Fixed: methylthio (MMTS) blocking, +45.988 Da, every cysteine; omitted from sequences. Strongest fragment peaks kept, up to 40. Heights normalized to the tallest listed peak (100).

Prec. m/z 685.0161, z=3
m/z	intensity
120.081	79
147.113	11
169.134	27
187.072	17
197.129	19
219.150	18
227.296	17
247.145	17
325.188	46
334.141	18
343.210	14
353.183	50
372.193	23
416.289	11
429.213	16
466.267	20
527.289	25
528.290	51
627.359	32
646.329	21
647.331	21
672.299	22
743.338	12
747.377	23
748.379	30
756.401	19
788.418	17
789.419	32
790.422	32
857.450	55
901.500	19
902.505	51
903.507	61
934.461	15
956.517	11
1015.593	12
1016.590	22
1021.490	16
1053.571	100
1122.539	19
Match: [Gln->pyro-Glu]-QLFGEGGASAVPVTEVGQPAR
How sure: 0.99
Other candidates: nothing close
Theoretical neutral mass: 2052.0276 Da
Precursor mass error: -0.6 ppm
From protein: Sorting nexin 2A (SNX2A, Q8L5Z7)
Position in protein: 299-319
Neutral mass: 2052.026 Da
Order not shown by the fragments: Q1-F3, E5-G7, S9-V11, G17-Q18, P19-R21
Fragment ions:
120.081	79	imm F
147.113	11	none
169.134	27	none
187.072	17	internal GE
197.129	19	a2
219.150	18	none
227.296	17	none
247.145	17	none
325.188	46	none
334.141	18	internal FGE
343.210	14	y3
353.183	50	none
372.193	23	b3
416.289	11	none
429.213	16	b4
466.267	20	none
527.289	25	y10²⁺
528.290	51	y5
627.359	32	y6
646.329	21	none
647.331	21	none
672.299	22	b7
743.338	12	b8
747.377	23	none
748.379	30	none
756.401	19	y7
788.418	17	none
789.419	32	none
790.422	32	none
857.450	55	y8
901.500	19	none
902.505	51	none
903.507	61	none
934.461	15	none
956.517	11	y9
1015.593	12	none
1016.590	22	none
1021.490	16	none
1053.571	100	y10
1122.539	19	none

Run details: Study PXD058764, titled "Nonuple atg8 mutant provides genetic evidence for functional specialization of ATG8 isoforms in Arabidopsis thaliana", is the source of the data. Sampled organism(s): Arabidopsis thaliana. Sample conditions: strain: Col-0; material: seedlings, 7-day-old; extract: streptavidin pull-down of biotinylated proteins, on-bead trypsin digest. The digestion used trypsin. These are HCD spectra acquired on Orbitrap Exploris 480.